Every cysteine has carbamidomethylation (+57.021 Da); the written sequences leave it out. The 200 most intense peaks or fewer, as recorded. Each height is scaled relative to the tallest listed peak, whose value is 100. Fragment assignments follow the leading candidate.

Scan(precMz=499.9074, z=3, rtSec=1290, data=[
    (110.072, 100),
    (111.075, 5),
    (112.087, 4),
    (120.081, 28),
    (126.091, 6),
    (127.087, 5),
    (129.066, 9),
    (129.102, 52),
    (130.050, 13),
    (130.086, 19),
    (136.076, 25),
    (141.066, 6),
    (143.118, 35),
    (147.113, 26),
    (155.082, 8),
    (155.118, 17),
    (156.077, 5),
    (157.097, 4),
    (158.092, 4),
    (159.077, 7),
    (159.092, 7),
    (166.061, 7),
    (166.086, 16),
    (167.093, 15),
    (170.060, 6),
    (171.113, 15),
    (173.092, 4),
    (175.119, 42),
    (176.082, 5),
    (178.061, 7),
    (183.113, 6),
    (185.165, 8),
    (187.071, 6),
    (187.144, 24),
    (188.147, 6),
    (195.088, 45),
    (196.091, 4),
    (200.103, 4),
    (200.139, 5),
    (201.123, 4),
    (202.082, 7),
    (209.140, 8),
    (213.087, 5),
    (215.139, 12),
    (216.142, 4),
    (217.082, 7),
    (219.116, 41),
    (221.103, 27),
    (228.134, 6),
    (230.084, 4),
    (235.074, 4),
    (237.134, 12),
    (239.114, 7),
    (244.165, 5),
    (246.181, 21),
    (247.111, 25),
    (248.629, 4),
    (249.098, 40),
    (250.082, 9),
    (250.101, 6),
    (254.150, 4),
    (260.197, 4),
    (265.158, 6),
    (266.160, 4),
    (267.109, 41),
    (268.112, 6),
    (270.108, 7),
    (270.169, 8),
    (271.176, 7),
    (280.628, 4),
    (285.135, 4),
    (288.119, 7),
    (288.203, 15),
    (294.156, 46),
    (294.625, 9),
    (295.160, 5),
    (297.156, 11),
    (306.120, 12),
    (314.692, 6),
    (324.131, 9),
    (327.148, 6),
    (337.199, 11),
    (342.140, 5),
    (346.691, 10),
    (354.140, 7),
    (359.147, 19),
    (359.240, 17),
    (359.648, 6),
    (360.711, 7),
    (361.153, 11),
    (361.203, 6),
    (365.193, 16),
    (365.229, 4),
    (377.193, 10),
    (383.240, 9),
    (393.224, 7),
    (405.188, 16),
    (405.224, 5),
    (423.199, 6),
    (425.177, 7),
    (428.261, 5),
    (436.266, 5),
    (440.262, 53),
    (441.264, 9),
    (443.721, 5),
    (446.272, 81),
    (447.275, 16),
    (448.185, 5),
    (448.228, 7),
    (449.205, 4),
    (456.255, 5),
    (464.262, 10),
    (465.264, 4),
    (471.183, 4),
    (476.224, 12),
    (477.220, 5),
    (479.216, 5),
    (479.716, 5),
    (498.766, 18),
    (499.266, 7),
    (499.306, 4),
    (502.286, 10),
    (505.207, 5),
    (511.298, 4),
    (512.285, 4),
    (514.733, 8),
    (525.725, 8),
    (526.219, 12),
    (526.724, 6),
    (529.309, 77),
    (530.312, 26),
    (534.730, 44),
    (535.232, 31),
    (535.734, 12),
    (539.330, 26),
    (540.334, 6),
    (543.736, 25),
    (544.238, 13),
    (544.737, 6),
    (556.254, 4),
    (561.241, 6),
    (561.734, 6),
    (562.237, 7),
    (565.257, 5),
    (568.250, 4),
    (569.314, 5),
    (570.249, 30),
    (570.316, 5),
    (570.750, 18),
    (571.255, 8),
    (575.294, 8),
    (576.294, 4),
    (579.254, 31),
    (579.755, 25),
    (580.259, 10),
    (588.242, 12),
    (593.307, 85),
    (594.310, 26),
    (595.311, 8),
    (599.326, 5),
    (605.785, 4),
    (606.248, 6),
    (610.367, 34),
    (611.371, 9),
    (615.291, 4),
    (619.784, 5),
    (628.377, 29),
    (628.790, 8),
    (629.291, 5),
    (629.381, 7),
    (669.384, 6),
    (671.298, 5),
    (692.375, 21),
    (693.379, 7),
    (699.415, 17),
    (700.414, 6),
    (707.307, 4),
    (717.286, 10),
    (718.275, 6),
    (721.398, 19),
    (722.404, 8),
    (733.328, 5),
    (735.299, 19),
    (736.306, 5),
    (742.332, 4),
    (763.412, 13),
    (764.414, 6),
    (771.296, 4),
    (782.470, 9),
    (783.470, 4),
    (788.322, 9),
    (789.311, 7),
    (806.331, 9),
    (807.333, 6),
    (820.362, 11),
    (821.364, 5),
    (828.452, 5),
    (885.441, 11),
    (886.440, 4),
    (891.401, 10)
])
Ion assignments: [(175.12, "y1"), (288.20, "y2"), (359.24, "y3"), (446.27, "y4"), (593.31, "y5"), (297.16, "y5²⁺"), (692.38, "y6"), (346.69, "y6²⁺"), (763.41, "y7"), (247.11, "b2"), (361.15, "b3"), (448.19, "b4"), (505.21, "b5"), (735.30, "b7"), (806.33, "b8"), (158.09, "y1-NH3"), (271.18, "y2-NH3"), (428.26, "y4-H2O"), (529.31, "y5-CH4SO"), (575.29, "y5-H2O"), (265.16, "y5-CH4SO²⁺"), (628.38, "y6-CH4SO"), (314.69, "y6-CH4SO²⁺"), (699.42, "y7-CH4SO"), (828.45, "y8-CH4SO"), (183.11, "b2-CH4SO"), (588.24, "b6-H2O"), (671.30, "b7-CH4SO"), (717.29, "b7-H2O"), (718.28, "b7-NH3"), (742.33, "b8-CH4SO"), (788.32, "b8-H2O"), (789.31, "b8-NH3"), (219.12, "a2"), (707.31, "a7"), (270.11, "internal-GTE-H2O"), (288.12, "internal-GTE"), (112.09, "immonium R-NH3"), (447.28, "y4+i"), (530.31, "y5-CH4SO+i"), (576.29, "y5-H2O+i"), (594.31, "y5+i"), (595.31, "y5+2i"), (629.38, "y6-CH4SO+i"), (693.38, "y6+i"), (700.41, "y7-CH4SO+i"), (736.31, "b7+i"), (764.41, "y7+i"), (807.33, "b8+i")]
ID: M[Oxidation]VNSGTEAVM[Oxidation]SAIR (0.99)
Chemical formula: C59H104N18O23S2
Theoretical neutral mass: 1496.6963 Da
Precursor mass error: +2.7 ppm
Intensity explained: 31%
Backbone bonds with an ion: 11 of 13
Taxon: Acetivibrio thermocellus
Order not fixed by the main ion series: M1-V2, T6-E7

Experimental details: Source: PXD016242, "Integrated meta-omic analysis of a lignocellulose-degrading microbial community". Experimental condition: organism: SEM1b microbial consortium (Ruminiclostridium thermocellum, Coprothermobacter proteolyticus, Methanothermobacter thermautotrophicus and others); material: cells from culture; medium: spruce cellulose medium; time: 23 h. The sample was digested using trypsin. Acquired on Q Exactive with HCD.